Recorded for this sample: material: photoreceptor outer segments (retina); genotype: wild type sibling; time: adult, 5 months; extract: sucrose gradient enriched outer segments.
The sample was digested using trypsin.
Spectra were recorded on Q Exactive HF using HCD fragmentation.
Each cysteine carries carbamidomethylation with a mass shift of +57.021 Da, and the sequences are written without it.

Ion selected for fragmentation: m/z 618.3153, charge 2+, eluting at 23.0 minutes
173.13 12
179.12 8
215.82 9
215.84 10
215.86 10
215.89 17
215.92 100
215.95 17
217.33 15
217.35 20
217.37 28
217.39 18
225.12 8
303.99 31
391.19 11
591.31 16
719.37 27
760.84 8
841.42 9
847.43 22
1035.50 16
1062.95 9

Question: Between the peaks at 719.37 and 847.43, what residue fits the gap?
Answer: Peak-to-peak difference 128.06; matches glutamine (Q), residue mass 128.06.

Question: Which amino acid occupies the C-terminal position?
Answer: Arginine, symbol R.

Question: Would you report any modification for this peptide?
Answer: No reportable modification.

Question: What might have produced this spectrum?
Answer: LSSTQQSLSER (0.99)

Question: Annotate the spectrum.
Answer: a2 at 173.13, y3 at 391.19, y5 at 591.31, y6 at 719.37, y7 at 847.43, y9 at 1035.50

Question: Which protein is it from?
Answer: ERC protein 2 isoform X1 (erc2, A0AB32U3W7), residues 885 to 895.